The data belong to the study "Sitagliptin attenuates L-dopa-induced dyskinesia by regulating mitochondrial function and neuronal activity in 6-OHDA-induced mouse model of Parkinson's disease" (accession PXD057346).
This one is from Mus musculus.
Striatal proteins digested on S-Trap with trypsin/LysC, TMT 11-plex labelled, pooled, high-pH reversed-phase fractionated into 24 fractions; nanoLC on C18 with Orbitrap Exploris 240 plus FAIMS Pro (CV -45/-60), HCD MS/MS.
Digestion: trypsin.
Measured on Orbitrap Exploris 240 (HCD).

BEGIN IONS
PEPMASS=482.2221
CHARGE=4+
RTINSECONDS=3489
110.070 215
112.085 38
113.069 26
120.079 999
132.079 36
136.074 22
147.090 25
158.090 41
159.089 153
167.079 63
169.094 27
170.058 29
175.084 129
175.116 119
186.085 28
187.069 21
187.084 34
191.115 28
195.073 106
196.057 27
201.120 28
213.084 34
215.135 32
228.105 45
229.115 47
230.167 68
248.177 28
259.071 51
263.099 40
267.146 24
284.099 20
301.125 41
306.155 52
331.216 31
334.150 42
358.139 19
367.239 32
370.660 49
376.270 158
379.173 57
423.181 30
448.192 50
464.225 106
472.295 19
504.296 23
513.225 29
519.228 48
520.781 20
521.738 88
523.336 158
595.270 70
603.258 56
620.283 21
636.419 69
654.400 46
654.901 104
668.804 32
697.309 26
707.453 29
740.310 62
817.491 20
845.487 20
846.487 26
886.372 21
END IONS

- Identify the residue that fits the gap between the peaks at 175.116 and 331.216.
  Here the gap is 156.100, a match for arginine (R) with its residue mass of 156.101.

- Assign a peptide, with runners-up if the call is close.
  FWNAAFFDAVHC(+57.02)ERR, 99%

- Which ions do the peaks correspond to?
  175.116 → y1 +R
331.216 → y2 +R
620.283 → y4 +C(+57.02)E
379.173 → y5++ +H
464.225 → y7++ +AV
521.738 → y8++ +D
595.270 → y9++ +F
668.804 → y10++ +F
334.150 → b2 +FW
448.192 → b3 +N
519.228 → b4 +A
158.090 → y1-NH3
603.258 → y4-NH3
740.310 → y5-NH3
370.660 → y5-NH3++
513.225 → y8-NH3++
306.155 → a2
186.085 → int NA
187.069 → int DA
263.099 → int FD
301.125 → int WN
110.070 → immonium H
112.085 → immonium R-NH3
120.079 → immonium F
159.089 → immonium W

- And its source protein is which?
  Uncharacterized protein KIAA0513 (Kiaa0513, Q8R0A7), residues 302 to 316; number of other genes with the same peptide: 1.